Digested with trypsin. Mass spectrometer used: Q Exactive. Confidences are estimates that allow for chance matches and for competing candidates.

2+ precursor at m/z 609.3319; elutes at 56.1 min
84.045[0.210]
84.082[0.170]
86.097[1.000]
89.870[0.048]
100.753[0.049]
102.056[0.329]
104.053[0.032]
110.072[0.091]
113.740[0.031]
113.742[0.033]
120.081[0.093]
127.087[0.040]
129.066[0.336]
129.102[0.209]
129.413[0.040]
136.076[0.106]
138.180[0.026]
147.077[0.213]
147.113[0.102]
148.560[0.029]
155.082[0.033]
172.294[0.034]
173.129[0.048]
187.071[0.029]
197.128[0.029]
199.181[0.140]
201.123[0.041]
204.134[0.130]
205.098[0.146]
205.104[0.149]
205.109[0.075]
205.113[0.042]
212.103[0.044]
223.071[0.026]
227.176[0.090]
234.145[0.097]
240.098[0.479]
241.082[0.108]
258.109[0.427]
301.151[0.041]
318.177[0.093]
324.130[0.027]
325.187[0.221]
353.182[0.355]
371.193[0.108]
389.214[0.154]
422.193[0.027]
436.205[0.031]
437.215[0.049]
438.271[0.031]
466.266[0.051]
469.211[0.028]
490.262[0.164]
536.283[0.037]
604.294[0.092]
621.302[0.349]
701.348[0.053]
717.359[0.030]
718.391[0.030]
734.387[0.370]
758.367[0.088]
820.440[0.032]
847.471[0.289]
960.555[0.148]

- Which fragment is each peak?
  y1 147.113
y2 204.134
y3 318.177
y4 389.214
y5 490.262
y6 621.302
y7 734.387
y8 847.471
y9 960.555
b2 258.109
b3 371.193
y1-H2O 129.102
y3-NH3 301.151
y7-NH3 717.359
b2-H2O 240.098
b2-NH3 241.082
b3-H2O 353.182
b4-H2O 466.266
a1 102.056
int II-CO 199.181
int II 227.176
immonium E-H2O 84.045
immonium K-NH3 84.082
immonium L/I 86.097
immonium M 104.053

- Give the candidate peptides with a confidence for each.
  EQIIIMTANGK (confident)

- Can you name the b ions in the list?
  b2 and b3.

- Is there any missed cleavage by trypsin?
  None were missed.

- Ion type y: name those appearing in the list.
  y1, y2, y3, y4, y5, y6, y7, y8 and y9.

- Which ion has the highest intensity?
  m/z 86.097 corresponds to immonium L/I, i.e. the immonium ion of leucine or isoleucine.